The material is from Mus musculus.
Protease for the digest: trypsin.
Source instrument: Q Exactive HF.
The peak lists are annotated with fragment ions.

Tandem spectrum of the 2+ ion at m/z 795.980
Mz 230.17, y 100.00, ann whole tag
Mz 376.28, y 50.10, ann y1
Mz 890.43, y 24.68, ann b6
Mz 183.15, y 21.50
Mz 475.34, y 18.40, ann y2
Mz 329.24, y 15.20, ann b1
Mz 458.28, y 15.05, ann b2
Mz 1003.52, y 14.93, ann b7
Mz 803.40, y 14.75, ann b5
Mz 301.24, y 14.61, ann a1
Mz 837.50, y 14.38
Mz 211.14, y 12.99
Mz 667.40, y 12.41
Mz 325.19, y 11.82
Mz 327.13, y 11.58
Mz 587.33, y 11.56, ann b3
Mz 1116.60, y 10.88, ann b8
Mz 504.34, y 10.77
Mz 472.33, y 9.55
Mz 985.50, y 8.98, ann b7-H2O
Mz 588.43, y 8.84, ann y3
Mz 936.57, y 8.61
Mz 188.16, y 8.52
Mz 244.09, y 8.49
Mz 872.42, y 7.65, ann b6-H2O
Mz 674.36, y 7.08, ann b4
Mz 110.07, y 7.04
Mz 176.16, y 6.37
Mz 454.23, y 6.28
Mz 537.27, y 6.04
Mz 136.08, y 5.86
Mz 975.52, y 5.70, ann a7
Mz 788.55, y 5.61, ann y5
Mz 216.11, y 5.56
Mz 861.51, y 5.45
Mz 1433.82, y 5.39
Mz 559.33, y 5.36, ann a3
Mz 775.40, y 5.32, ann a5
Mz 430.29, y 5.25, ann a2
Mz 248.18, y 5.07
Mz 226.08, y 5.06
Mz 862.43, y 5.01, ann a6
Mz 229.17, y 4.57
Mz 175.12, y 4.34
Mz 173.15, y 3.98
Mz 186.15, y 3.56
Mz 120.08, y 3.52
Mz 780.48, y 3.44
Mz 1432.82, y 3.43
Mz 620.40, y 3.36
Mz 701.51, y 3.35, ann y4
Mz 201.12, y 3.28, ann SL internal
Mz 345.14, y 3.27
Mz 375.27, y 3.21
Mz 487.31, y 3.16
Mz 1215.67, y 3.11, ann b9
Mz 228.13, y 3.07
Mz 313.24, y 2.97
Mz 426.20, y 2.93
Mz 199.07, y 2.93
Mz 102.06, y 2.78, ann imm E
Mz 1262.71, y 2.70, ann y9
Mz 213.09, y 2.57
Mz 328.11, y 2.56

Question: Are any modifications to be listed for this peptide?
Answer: Yes, the peptide carries a TMT 6/10/11-plex tag on the N-terminus and a TMT 6/10/11-plex tag on K10.

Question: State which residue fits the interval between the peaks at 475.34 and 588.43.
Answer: The gap is 113.09, which matches leucine or isoleucine (L/I), residue mass 113.08.

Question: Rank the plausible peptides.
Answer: (tmt)-VEESESLIVK(tmt) (0.90)

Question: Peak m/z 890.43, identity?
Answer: Ion: b6. m/z: 890.43. Corresponds to the first 6 residues (VEESES), charge 1+.

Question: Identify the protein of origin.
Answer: Obscurin-like protein 1 (Obsl1, D3YYU8), residues 756 to 765.